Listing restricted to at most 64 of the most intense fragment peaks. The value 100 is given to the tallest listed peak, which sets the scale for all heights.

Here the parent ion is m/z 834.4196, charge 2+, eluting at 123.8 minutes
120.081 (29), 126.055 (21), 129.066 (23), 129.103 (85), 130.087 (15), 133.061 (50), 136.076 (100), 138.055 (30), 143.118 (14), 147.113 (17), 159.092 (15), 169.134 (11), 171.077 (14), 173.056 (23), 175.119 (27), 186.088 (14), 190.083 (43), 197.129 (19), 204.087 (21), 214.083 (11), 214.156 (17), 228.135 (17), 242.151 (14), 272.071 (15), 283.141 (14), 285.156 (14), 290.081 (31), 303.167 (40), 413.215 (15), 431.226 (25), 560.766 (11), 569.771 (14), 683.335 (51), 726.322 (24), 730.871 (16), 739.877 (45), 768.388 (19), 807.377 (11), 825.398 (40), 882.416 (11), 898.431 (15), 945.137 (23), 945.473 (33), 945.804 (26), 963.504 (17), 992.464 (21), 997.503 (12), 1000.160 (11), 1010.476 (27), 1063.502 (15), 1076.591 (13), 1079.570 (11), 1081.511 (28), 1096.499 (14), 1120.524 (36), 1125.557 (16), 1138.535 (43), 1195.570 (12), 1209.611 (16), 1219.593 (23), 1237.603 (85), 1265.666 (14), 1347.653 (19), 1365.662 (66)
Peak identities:
1237.603,b(12)
1365.662,b(13)
683.335,b(13) 2+
133.061,y(1)
739.877,b(14) 2+
190.083,y(2)
1138.535,b(11)
825.398,b(7)
303.167,y(3)
1120.524,b(11)-H2O
290.081,b(2)
1081.511,b(10)
1010.476,b(9)
431.226,y(4)
726.322,b(6)
129.066,AG internal
1219.593,b(12)-H2O
173.056,y(2)-NH3
992.464,b(9)-H2O
768.388,b(15) 2+
1347.653,b(13)-H2O
228.135,VQ internal
214.156,QI-CO internal
1209.611,a(12)
730.871,b(14)-H2O 2+
272.071,b(2)-H2O
413.215,y(4)-H2O
1063.502,b(10)-H2O
1265.666,y(13)
569.771,b(11) 2+
242.151,QI internal
285.156,y(3)-H2O
186.088,GQ internal
560.766,b(11)-H2O 2+
1079.570,y(11)
882.416,b(8)
807.377,b(7)-H2O
Ranking:
1) EC(cam)ISVHVGQAGVQIGN - near certain, 99%
Formula: C69H114N22O24S
Calculated monoisotopic mass: 1666.8097 Da
Matched intensity: 61%
Backbone bonds with an ion: 13 of 15
Taxon: Bombyx mori
Measured neutral mass: 1666.825 Da
Specificity: one end was not made by the enzyme
Order not shown by the fragments: E1-C2, S4-V5

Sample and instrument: This sample is of Bombyx mori origin. Sample details: extract: HILIC glycopeptide enrichment, trypsin in-solution digest. Cleaved with trypsin. The spectra come from Q Exactive HF, and fragmentation was by HCD.